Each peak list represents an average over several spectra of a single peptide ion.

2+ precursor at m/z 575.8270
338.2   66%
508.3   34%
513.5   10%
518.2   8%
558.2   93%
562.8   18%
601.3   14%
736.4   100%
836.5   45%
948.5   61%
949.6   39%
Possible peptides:
1. TTIVEGLVYR	0.90
Formula: C52H87N13O16
Calculated monoisotopic mass: 1149.6394 Da
Bond coverage: 4 of 9
Fragment assignments:
338.2   66% (y2)
508.3   34% (unassigned)
513.5   10% (unassigned)
518.2   8% (unassigned)
558.2   93% (unassigned)
562.8   18% (unassigned)
601.3   14% (b6)
736.4   100% (y6)
836.5   45% (unassigned)
948.5   61% (y8)
949.6   39% (y8 isotope)

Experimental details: The biological source of the sample is Plasmodium falciparum. Fragmentation method: CID. Fragments were measured at unit resolution, so match them within 0.5 m/z.